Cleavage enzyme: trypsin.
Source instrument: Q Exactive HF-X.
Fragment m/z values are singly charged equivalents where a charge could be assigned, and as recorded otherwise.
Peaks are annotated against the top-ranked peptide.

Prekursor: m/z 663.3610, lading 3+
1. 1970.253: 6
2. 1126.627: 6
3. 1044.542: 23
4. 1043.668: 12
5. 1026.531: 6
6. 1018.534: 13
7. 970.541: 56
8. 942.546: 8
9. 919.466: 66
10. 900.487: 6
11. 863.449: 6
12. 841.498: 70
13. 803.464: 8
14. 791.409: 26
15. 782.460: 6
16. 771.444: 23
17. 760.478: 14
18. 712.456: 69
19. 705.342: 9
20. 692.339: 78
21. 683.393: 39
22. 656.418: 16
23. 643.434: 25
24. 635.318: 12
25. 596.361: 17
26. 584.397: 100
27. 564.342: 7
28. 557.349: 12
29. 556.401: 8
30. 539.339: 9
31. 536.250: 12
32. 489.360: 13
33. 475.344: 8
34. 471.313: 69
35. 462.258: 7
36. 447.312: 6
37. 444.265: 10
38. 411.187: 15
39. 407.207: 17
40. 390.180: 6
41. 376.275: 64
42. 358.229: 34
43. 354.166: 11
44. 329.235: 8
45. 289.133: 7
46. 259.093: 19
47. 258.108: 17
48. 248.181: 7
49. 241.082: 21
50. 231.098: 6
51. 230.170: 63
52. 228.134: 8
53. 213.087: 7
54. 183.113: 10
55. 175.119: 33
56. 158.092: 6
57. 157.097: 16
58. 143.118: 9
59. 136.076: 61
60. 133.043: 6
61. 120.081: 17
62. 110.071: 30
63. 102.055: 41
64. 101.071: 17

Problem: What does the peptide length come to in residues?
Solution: 16 residues.

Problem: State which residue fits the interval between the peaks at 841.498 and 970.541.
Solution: The gap comes to 129.043. The residue that fits is glutamate (E), residue mass 129.043.

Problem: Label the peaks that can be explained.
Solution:
175.12: y1
407.21: y3
536.25: y4
635.32: y5
692.34: y6
791.41: y7
919.47: y9
1018.53: y10
358.23: b1
471.31: b2
584.40: b3
712.46: b4
841.50: b5
970.54: b6
1126.63: b8
158.09: y1-NH3
289.13: y2-NH3
390.18: y3-NH3
556.40: a3
942.55: a6
157.10: VG internal
213.09: ET-H2O internal
228.13: VGA internal
231.10: ET internal
241.08: EE-H2O internal
258.11: QE internal
259.09: EE internal
101.07: Imm-Q
102.06: Imm-E
230.17: tag ion

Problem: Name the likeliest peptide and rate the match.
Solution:
* (+229.16)-QLLQEEVGAVGVETMR | 99%